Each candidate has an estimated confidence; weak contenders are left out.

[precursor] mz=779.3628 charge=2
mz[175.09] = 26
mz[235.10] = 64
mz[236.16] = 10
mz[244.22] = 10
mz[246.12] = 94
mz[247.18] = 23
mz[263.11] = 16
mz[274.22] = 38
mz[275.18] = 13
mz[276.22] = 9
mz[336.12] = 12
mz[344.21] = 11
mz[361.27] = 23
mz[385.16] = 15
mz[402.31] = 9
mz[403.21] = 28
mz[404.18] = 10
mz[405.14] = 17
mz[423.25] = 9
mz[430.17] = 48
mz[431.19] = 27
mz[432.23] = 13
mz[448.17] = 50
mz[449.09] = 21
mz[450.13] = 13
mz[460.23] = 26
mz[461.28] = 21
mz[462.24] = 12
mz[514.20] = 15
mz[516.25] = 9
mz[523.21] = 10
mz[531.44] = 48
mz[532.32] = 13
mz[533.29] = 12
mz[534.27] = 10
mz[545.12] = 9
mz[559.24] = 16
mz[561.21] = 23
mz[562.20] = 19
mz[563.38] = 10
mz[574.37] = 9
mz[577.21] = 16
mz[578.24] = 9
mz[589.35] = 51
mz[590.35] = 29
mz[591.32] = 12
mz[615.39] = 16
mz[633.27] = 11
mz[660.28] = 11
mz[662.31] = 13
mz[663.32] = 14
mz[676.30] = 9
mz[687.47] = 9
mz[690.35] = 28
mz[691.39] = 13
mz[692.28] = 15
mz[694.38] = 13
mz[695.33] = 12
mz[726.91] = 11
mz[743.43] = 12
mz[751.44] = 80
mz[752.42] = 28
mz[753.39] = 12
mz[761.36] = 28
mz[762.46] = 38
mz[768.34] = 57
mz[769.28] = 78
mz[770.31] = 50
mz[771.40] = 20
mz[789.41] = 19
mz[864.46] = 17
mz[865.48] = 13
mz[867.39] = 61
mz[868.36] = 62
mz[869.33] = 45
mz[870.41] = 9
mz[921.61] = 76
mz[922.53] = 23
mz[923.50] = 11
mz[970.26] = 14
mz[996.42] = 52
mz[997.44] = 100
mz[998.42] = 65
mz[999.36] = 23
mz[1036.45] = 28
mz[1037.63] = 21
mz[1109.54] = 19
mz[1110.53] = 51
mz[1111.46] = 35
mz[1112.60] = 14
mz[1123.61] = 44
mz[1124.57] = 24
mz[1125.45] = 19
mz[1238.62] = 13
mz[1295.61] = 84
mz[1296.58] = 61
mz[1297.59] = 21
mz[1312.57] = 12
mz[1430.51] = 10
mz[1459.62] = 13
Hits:
- VYGDSN[Deamidated]GIGYAVGER (confidence 0.95)
Modifications: deamidation on N6
Calculated mass: 1556.7107 Da
Explained intensity: 29%
Backbone bonds with an ion: 10 of 14
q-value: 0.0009
Precursor neutral mass: 1556.711 Da
Order not fixed by the main ion series: V1-Y2, G7-I8, G9-Y10, G13-E14
Marked peaks: y1 = 175.09, y3 = 361.27, y4 = 460.23, y5 = 531.44, y7 = 751.44, y9 = 921.61, y10 = 1036.45, y11 = 1123.61, y12 = 1238.62, y13 = 1295.61, b2 = 263.11, y3-NH3 = 344.21, b7-H2O = 676.30, b8-H2O = 789.41, a2 = 235.10, y6 or b7 = 694.38, b9 or y8 = 864.46, y5 isotope = 532.32, y7 isotope = 752.42, y9 isotope = 922.53, y10 isotope = 1037.63, y11 isotope = 1124.57, y13 isotope = 1296.58

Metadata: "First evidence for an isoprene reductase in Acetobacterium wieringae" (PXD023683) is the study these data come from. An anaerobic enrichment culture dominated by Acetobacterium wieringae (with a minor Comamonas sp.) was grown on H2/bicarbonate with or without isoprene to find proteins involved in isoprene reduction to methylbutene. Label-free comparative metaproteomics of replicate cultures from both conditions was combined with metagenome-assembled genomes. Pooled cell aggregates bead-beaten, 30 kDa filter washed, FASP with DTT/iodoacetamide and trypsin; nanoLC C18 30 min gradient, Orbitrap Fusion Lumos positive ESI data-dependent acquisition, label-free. Recorded for this sample: organism: enrichment culture (Acetobacterium wieringae and Comamonas sp.); material: cells; medium: H2/bicarbonate minimal medium; treatment: isoprene; time: 10 days. The protein sample was treated with trypsin for digestion. Data were collected with HCD fragmentation on Orbitrap Fusion Lumos. Fragment m/z values are accurate only to about 0.5.